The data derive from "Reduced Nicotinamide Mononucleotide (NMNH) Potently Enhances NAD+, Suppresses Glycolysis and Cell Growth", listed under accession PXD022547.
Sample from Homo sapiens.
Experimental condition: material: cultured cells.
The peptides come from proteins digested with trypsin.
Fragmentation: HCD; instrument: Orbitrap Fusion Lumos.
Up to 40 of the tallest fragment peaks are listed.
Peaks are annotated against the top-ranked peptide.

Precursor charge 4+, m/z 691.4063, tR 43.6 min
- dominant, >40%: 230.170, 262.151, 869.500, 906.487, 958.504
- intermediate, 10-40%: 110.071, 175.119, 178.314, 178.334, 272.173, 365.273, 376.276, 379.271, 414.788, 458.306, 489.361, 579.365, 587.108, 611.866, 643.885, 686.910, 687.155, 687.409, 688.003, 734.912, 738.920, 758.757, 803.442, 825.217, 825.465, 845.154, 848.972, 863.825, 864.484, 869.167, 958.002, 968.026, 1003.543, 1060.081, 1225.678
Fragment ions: {"y1": 376.276, "y2": 489.361, "y9^2": 738.920, "y10^2": 803.442, "y13^2": 968.026, "y14^2": 1003.543, "b3^2": 379.271, "b4^2": 414.788, "b5^2": 458.306, "b7^2": 579.365, "b8^2": 643.885, "b9^2": 687.409, "b15^3": 758.757, "p-H2O^4": 686.910, "p-NH3^4": 687.155, "whole tag": 230.170}
Possible peptides: {"(tmt)-AK(tmt)VASLEESEGNK(tmt)QDLK(tmt)": "99%"}
PTMs: a TMT 6/10/11-plex tag on the N-terminus, a TMT 6/10/11-plex tag on K2, a TMT 6/10/11-plex tag on K13 and a TMT 6/10/11-plex tag on K17
Order not shown by the fragments: A1-V3, L6-E7, E10-D15